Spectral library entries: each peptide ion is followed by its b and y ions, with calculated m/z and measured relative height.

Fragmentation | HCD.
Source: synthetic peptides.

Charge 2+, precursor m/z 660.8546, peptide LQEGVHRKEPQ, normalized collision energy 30
147.076 11 y1
242.150 27 b2
244.129 100 y2
475.762 13 y8++
501.267 7 y4
539.294 14 b9++
540.283 17 y9++
587.820 19 b10++
604.313 19 y10++
657.368 9 y5
794.427 23 y6
820.442 7 b7
948.537 20 b8
950.517 24 y8
1077.580 55 b9
1079.559 23 y9

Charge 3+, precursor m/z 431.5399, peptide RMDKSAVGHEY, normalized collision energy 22
182.081 18 y1
266.139 5 b4++
302.640 8 y5++
309.655 18 b5++
311.124 8 y2
338.158 5 y6++
345.174 18 b6++
381.674 8 y7++
394.708 8 b7++
403.176 21 b3
445.722 5 y8++
448.183 5 y3
491.748 100 b9++
505.204 29 y4
531.271 53 b4
556.269 53 b10++
604.273 39 y5
618.303 3 b5
675.310 24 y6
762.342 13 y7

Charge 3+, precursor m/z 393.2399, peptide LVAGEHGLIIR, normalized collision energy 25
175.119 2 y1
213.160 7 b2
288.203 1 y2
354.729 14 y6++
401.287 2 y3
419.251 2 y7++
447.761 11 y8++
483.280 100 y9++
514.371 2 y4
532.814 21 y10++
571.393 12 y5
708.452 4 y6
894.516 1 y8

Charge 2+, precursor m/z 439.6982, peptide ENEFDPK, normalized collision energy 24
147.113 6 y1
244.093 4 b2
244.166 100 y2
359.193 17 y3
373.135 3 b3
506.261 12 y4
635.231 3 b5
635.304 12 y5
749.346 2 y6

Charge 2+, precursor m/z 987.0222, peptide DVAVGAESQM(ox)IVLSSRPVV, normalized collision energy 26
215.103 14 b2
286.140 89 b3
314.207 24 y3
385.208 24 b4
442.230 14 b5
470.309 22 y4
513.267 19 b6
557.341 38 y5
642.309 19 b7
644.373 100 y6
757.457 76 y7
794.922 14 y15++
844.456 32 y16++
856.525 57 y8
929.509 16 y18++
969.609 16 y9
1004.435 14 b10
1116.645 14 y10
1117.519 11 b11
1216.588 16 b12
1244.703 14 y11
1331.735 27 y12
1588.836 14 y15

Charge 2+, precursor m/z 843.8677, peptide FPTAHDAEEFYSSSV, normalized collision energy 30
118.086 16 y1
205.118 88 y2
245.128 4 b2
292.150 24 y3
379.182 9 y4
435.193 5 b8++
499.714 51 b9++
542.246 8 y5
554.272 12 b5
573.249 38 b10++
654.780 6 b11++
669.299 14 b6
698.296 10 b12++
740.336 18 b7
869.379 22 b8
998.421 97 b9
1145.490 100 b10
1308.553 36 b11
1395.585 14 b12
1482.617 6 b13

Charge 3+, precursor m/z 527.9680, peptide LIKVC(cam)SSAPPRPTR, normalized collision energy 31
175.119 5 y1
227.175 7 b2
355.270 2 b3
362.217 4 y6++
373.219 2 y3
397.735 2 y7++
441.251 3 y8++
454.339 8 b4
484.767 11 y9++
564.783 69 y10++
614.317 98 y11++
678.364 100 y12++
723.426 2 y6
734.906 7 y13++

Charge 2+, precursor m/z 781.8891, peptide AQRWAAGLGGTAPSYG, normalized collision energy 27
200.103 1 b2
239.103 20 y2
326.135 7 y3
356.204 5 b3
423.187 98 y4
427.735 2 b8++
494.225 11 y5
535.281 7 b11++
542.283 3 b4
570.799 5 b12++
613.320 9 b5
619.325 2 b13++
662.841 2 b14++
684.358 11 b6
709.315 5 y8
741.379 4 b7
744.373 2 b15++
854.463 19 b8
879.421 2 y10
911.485 7 b9
950.458 2 y11
968.506 5 b10
1069.554 15 b11
1140.591 100 b12
1324.676 6 b14
1363.675 2 y14

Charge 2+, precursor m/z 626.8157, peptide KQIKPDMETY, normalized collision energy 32
182.081 100 y1
257.161 20 b2
283.129 96 y2
355.713 5 b6++
370.245 60 b3
412.171 4 y3
421.234 10 b7++
485.755 17 b8++
498.340 35 b4
536.279 30 b9++
710.420 20 b6
755.292 54 y6
841.460 18 b7
883.387 32 y7
970.503 63 b8
996.471 28 y8
1071.550 20 b9
1124.529 13 y9